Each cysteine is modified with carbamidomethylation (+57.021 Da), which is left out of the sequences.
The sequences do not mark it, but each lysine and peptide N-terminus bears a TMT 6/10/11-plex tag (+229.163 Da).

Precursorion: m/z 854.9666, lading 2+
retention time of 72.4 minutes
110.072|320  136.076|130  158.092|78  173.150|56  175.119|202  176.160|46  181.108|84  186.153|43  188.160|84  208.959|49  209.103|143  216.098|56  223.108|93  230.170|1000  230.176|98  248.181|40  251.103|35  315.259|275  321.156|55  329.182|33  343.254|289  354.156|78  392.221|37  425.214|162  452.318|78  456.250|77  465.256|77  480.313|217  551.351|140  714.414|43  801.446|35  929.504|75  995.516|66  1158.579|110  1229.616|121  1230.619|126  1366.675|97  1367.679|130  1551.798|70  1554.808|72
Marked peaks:
175.119 y1+
425.214 y3+
995.516 y8+
1158.579 y9+
1229.616 y10+
1366.675 y11+
343.254 b1+
480.313 b2+
551.351 b3+
714.414 b4+
801.446 b5+
929.504 b6+
465.256 b6++
158.092 y1-NH3+
321.156 y2-NH3+
456.250 b6-H2O++
315.259 a1+
452.318 a2+
181.108 int(HA-CO)
209.103 int(HA)
216.098 int(SQ)
223.108 int(YS-CO)
251.103 int(YS)
329.182 int(SQL)
110.072 imm(H)
136.076 imm(Y)
230.170 tag ion
1230.619 y10+ 13C
1367.679 y11+ 13C
Proposed peptide: IHAYSQLLESYR
Chance of being right: 0.99
Modified residues: only the fixed ones
Molecular formula: C75[13C]4H122N19[15N]O22
Mass error: +2.3 ppm
Matched intensity: 87%
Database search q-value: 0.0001
Source protein: 26S proteasome non-ATPase regulatory subunit 6 (PSMD6, Q15008)
Organism: Homo sapiens
Observed mass: 1707.919 Da
Order taken from the database: L7-E9, S10-Y11

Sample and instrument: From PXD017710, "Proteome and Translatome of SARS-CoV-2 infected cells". Derived from Homo sapiens. The protease used was trypsin. MS2 spectra: HCD, acquired on Q Exactive HF.